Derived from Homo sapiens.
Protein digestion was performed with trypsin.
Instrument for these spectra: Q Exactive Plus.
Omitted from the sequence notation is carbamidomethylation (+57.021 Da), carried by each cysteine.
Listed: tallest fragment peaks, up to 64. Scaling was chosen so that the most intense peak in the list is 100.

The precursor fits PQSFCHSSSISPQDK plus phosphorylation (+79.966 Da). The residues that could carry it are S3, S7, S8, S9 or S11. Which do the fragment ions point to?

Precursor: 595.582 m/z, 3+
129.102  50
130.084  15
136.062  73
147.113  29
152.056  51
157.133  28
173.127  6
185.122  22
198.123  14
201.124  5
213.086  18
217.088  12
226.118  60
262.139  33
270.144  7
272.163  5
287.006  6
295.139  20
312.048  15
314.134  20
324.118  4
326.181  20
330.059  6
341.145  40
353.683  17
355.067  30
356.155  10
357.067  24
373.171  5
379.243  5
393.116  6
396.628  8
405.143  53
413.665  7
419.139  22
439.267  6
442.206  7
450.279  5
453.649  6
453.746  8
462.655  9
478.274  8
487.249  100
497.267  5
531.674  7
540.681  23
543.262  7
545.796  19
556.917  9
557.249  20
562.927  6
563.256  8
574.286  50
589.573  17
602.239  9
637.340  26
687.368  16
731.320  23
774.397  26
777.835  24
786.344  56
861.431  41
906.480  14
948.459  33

S3 bears the modification, and the peptide is PQS[Phospho]FCHSSSISPQDK. A fit to b6++ at 419.139, y10++ at 543.262 and y9 at 948.459 is obtained with S3 and not with S7. The observation of b6++ at 419.139, y8 at 861.431 and y9 at 948.459 is consistent with S3 and inconsistent with S8. For y7 at 774.397, y8 at 861.431 and y9 at 948.459, S3 gives a match and placement on S9 gives none.

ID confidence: high, 99%
Peaks accounted for: y1-H2O (129.102) | y1-NH3 (130.084) | y1 (147.113) | SI-CO internal (173.127) | a2 (198.123) | SI internal (201.124) | b2 (226.118) | y2 (262.139) | b3-H3PO4 (295.139) | PQD internal (341.145) | y3-NH3 (373.171) | b3 (393.116) | b7-H3PO4++ (413.665) | b6++ (419.139) | b4-H3PO4 (442.206) | b7-H2O++ (453.649) | b7++ (462.655) | y4 (487.249) | b9-H2O++ (540.681) | y10++ (543.262) | y5-NH3 (557.249) | precursor-H3PO4+++ (562.927) | y5 (574.286) | precursor-H2O+++ (589.573) | b5-H3PO4 (602.239) | y6 (687.368) | y13-H3PO4++ (731.320) | y7 (774.397) | y8 (861.431) | y9 (948.459)